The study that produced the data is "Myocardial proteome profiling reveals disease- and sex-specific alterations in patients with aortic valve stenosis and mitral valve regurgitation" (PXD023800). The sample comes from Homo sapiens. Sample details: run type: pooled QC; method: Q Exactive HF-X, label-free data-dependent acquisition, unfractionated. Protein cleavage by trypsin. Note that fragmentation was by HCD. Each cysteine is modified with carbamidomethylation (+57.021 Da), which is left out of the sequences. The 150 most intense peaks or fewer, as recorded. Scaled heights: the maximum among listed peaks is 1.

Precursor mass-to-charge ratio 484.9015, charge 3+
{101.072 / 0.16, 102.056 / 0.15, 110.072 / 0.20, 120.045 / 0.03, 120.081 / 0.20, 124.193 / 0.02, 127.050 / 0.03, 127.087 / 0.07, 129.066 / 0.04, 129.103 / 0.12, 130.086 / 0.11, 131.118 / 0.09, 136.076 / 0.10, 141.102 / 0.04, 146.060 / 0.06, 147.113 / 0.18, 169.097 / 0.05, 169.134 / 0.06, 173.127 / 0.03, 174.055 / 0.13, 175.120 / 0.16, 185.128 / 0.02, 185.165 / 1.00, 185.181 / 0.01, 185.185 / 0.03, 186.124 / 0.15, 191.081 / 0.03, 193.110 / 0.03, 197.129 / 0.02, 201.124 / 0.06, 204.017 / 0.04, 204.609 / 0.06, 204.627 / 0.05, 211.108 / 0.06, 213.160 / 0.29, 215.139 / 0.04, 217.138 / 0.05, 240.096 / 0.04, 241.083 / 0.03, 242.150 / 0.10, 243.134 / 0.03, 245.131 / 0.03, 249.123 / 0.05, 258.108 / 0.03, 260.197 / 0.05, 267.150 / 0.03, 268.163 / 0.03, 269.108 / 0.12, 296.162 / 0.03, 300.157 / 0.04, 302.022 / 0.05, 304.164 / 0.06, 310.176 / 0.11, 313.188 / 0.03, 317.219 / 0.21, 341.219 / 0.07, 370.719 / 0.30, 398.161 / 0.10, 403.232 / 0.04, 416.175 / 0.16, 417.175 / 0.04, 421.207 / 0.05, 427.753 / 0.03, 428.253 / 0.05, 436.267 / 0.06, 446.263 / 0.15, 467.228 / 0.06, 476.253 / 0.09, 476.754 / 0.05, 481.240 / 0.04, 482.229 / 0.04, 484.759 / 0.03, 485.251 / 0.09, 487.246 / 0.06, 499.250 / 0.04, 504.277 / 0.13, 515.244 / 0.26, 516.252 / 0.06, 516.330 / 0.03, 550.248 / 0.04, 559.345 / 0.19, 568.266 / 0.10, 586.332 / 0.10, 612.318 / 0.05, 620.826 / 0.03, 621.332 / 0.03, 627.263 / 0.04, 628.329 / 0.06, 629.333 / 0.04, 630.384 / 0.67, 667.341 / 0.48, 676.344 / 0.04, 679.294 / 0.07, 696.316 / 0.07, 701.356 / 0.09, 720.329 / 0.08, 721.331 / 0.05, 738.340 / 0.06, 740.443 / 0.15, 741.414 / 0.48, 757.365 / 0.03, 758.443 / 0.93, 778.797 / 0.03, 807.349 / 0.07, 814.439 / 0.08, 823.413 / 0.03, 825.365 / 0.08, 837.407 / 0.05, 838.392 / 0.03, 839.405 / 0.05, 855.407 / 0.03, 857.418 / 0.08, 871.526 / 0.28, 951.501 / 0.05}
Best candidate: HMFVLEQEEYK
P(correct): 99%
Theoretical neutral mass: 1451.6755 Da | Precursor neutral mass: 1451.683 Da | Peptide ends: one end was not made by the enzyme
Annotated peaks: 147.113 [y1], 310.176 [y2], 568.266 [y4], 696.316 [y5], 825.365 [y6], 269.108 [b2], 416.175 [b3], 515.244 [b4], 628.329 [b5], 757.365 [b6], 129.103 [y1-H2O], 130.086 [y1-NH3], 421.207 [y3-H2O], 211.108 [y3-H2O²⁺], 550.248 [y4-H2O], 679.294 [y5-NH3], 807.349 [y6-H2O], 398.161 [b3-H2O], 249.123 [b4-H2O²⁺], 487.246 [a4], 101.072 [immonium Q], 102.056 [immonium E], 110.072 [immonium H], 120.081 [immonium F], 136.076 [immonium Y], 417.175 [b3 isotope], 516.252 [b4 isotope], 629.333 [b5 isotope]